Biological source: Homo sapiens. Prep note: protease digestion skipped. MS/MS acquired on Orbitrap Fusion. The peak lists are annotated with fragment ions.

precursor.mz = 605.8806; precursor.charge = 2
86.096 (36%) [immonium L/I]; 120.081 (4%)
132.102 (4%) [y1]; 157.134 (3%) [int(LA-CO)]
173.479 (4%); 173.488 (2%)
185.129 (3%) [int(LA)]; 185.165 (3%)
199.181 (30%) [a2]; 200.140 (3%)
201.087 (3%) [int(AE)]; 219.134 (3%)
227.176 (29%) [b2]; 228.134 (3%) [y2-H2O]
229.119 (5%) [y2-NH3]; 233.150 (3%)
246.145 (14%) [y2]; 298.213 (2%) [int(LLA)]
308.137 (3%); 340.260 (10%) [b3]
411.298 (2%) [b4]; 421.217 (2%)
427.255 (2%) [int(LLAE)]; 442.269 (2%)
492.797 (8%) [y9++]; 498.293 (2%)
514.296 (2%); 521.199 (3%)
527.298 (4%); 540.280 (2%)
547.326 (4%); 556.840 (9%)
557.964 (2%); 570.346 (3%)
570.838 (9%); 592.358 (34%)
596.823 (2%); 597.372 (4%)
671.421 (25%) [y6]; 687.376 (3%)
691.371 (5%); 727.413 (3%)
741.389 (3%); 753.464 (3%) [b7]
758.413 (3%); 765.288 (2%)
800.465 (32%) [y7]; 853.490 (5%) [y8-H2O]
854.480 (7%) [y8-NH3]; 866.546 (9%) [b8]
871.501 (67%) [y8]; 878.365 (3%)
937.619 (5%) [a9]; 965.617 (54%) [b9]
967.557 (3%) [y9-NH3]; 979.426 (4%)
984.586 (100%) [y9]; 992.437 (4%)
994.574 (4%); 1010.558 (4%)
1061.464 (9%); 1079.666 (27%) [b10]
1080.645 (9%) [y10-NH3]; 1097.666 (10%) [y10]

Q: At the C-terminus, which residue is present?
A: Leucine or isoleucine, L/I.

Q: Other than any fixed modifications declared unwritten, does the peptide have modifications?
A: Modifications to report: none.

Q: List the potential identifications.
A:
- ILLAEGRLVNL (0.99)